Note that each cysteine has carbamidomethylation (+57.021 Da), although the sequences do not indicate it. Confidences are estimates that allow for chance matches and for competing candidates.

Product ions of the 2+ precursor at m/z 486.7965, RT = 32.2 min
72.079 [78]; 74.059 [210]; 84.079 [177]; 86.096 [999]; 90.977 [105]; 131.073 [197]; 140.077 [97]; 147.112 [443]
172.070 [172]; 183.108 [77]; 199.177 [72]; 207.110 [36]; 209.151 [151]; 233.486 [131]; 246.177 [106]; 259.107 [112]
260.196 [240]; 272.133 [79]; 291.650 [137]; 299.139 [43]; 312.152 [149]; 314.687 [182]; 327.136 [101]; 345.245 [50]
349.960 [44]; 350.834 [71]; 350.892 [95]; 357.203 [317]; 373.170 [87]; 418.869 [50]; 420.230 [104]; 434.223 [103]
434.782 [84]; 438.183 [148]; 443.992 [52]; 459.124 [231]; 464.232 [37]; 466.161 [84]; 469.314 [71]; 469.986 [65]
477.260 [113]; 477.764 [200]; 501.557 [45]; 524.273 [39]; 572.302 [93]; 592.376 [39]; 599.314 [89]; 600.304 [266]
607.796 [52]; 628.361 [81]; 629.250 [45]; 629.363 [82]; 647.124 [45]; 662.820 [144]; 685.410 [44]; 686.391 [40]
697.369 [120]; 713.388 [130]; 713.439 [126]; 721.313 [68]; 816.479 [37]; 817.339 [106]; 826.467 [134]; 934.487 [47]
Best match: RN[Deamidated]NTLIIK (0.90) / RNN[Deamidated]TLIIK (0.05)
Chemical formula: C42H77N13O13
Theoretical neutral mass: 971.5764 Da
Cleavages seen: 5 of 7
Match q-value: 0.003
Protein match: Uncharacterized protein (HFX_1087, I3R3J3)
Interpreted peaks, assuming the first:
72.079 [78] none; 74.059 [210] imm T; 84.079 [177] imm K-NH3; 86.096 [999] imm L/I; 90.977 [105] none; 131.073 [197] none; 140.077 [97] none; 147.112 [443] y1
172.070 [172] none; 183.108 [77] none; 199.177 [72] none; 207.110 [36] none; 209.151 [151] none; 233.486 [131] none; 246.177 [106] none; 259.107 [112] none
260.196 [240] y2; 272.133 [79] b2; 291.650 [137] b5-H2O^2+; 299.139 [43] none; 312.152 [149] none; 314.687 [182] none; 327.136 [101] none; 345.245 [50] none
349.960 [44] none; 350.834 [71] none; 350.892 [95] none; 357.203 [317] b6^2+; 373.170 [87] none; 418.869 [50] none; 420.230 [104] none; 434.223 [103] none
434.782 [84] none; 438.183 [148] none; 443.992 [52] none; 459.124 [231] none; 464.232 [37] none; 466.161 [84] none; 469.314 [71] none; 469.986 [65] none
477.260 [113] none; 477.764 [200] none; 501.557 [45] none; 524.273 [39] none; 572.302 [93] none; 592.376 [39] none; 599.314 [89] none; 600.304 [266] b5
607.796 [52] none; 628.361 [81] none; 629.250 [45] none; 629.363 [82] none; 647.124 [45] none; 662.820 [144] none; 685.410 [44] none; 686.391 [40] none
697.369 [120] none; 713.388 [130] b6; 713.439 [126] none; 721.313 [68] none; 816.479 [37] y7; 817.339 [106] none; 826.467 [134] b7; 934.487 [47] none

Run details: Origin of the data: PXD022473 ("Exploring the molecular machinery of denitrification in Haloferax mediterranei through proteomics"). Source organism: Haloferax mediterranei ATCC 33500. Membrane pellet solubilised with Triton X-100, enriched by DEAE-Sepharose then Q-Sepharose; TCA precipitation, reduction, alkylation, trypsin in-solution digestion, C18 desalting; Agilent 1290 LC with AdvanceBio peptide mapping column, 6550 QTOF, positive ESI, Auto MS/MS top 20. Conditions of this sample: strain: R-4 (ATCC 33500); material: membrane fraction (detergent micelles); genotype: wild type; treatment: anaerobic with 50 mM nitrate (denitrifying); time: 6 days anaerobic incubation; medium: 20% salt water with 0.5% yeast extract; extract: Triton X-100 solubilised membrane proteins; method: reversed-phase peptide LC, positive ESI QTOF, Auto MS/MS. Digestion enzyme: trypsin. Fragmentation | CID.